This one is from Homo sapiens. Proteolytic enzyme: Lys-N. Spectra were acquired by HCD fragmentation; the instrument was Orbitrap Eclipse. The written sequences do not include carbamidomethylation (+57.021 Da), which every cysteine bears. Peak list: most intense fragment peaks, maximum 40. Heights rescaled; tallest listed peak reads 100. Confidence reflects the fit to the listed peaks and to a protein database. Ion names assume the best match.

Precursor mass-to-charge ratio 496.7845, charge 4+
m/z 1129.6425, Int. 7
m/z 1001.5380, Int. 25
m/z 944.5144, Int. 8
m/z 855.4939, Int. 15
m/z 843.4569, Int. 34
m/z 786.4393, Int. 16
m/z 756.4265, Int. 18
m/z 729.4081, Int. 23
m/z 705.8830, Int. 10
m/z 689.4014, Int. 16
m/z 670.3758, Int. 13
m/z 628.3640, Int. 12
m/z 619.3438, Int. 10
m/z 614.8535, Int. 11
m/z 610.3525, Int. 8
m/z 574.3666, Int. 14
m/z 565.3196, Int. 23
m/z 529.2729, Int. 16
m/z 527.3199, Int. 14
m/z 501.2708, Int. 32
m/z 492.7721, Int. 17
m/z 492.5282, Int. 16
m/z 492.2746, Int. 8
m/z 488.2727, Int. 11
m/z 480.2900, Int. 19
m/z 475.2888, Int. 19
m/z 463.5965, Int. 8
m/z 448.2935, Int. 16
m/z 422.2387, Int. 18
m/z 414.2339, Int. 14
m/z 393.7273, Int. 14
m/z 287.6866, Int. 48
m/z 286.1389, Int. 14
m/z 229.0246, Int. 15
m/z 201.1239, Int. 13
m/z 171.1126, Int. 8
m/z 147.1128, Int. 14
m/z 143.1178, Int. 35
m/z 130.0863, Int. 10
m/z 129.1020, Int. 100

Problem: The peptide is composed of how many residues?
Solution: 19 residues in total.

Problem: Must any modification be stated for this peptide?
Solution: None to report.

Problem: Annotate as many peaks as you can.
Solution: 129.1020 -> y1-H2O; 130.0863 -> y1-NH3; 143.1178 -> int(GI-CO); 147.1128 -> y1; 171.1126 -> int(GI); 286.1389 -> int(GID); 287.6866 -> y5 2+; 393.7273 -> y7 2+; 414.2339 -> b4; 422.2387 -> y8 2+; 492.5282 -> precursor-NH3 4+; 501.2708 -> y10 2+; 527.3199 -> b5; 565.3196 -> y11 2+; 574.3666 -> y5; 610.3525 -> b6-H2O; 614.8535 -> y12 2+; 619.3438 -> y18 3+; 628.3640 -> b6; 670.3758 -> y13-NH3 2+; 689.4014 -> y6; 705.8830 -> b14 2+; 729.4081 -> y14 2+; 756.4265 -> b7; 786.4393 -> y7; 855.4939 -> b8; 944.5144 -> y9; 1001.5380 -> y10; 1129.6425 -> y11

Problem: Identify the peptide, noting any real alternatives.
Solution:
1) KGIDLTQVKGTGPDGRITK - 0.99

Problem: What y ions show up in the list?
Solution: y1, y5, y6, y7, y8, y9, y10, y11, y12, y14 and y18.

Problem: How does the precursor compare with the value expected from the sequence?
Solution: The theoretical m/z is 496.7851, which gives an error of -1.2 ppm.

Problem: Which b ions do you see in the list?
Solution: b4, b5, b6, b7, b8 and b14.

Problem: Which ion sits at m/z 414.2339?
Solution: The ion at m/z 414.2339 is b4, corresponding to the first 4 residues (KGID), charge 1+.